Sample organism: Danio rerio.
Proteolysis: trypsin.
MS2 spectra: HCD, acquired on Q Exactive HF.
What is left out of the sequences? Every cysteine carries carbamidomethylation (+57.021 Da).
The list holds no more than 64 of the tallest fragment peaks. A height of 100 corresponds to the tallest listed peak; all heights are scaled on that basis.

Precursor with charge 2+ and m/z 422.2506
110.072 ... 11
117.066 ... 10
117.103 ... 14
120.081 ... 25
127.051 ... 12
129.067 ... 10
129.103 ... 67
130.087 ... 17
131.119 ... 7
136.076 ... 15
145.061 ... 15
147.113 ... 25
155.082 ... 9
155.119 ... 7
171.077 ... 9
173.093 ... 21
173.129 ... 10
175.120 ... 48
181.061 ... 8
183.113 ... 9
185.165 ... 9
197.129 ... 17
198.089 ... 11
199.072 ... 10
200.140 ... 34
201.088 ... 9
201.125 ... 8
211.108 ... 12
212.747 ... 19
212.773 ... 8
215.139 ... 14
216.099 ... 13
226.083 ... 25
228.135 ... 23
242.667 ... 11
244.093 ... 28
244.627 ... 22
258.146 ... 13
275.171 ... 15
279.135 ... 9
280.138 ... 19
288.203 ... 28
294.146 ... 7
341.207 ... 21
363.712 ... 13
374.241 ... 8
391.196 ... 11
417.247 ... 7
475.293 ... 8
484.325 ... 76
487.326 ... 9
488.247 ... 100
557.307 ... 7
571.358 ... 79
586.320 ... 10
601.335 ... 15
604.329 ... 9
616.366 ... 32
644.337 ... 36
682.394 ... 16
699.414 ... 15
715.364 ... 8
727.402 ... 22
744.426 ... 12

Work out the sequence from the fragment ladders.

Given a precursor m/z of 422.2506 and a charge of 2+, the neutral mass equals 842.487 Da.

y ladder from the C-terminus, baseline water + proton = 19.018:
y1 147.113: +128.095 = K
y2 275.171: +128.058 = Q
y3 374.241: +99.070 = V
y4 487.326: +113.085 = L/I
y5 616.366: +129.040 = E
y6 744.426: +128.060 = Q
Delta mass, final y ion to intact peptide (MH+): 99.07 = V

Spectrum assigned to VQELVQK (calc. 842.486 Da). The steps do not tell L from I, so the letters chosen there are not shown by the ladders.

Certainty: 99%
Fragment annotation: {"129.10": "y1-H2O", "200.14": "a2", "616.37": "y5", "147.11": "y1", "228.14": "b2", "727.40": "y6-NH3", "130.09": "y1-NH3", "275.17": "y2", "363.71": "y6-H2O++", "258.15": "y2-NH3", "211.11": "b2-NH3", "744.43": "y6", "487.33": "y4", "374.24": "y3"}